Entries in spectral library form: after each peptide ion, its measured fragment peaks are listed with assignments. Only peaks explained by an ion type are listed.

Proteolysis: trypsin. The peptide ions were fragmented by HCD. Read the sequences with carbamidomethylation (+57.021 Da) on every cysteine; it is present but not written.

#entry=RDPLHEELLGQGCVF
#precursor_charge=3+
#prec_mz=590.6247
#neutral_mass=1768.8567
# MZ | Relative intensity | label
133.043 | 12 | imm(C(cam))
166.086 | 76 | y(1)
243.107 | 9 | internal GQG
265.153 | 13 | y(2)
272.135 | 33 | b(2)
299.171 | 9 | internal LGQ
374.689 | 13 | b(6)++
439.211 | 100 | b(7)++
482.267 | 32 | b(4)
495.753 | 95 | b(8)++
552.295 | 25 | b(9)++
580.807 | 23 | b(10)++
619.328 | 21 | b(5)
748.368 | 9 | b(6)
877.415 | 12 | b(7)
990.497 | 14 | b(8)
1103.588 | 11 | b(9)
//
Confidence: secure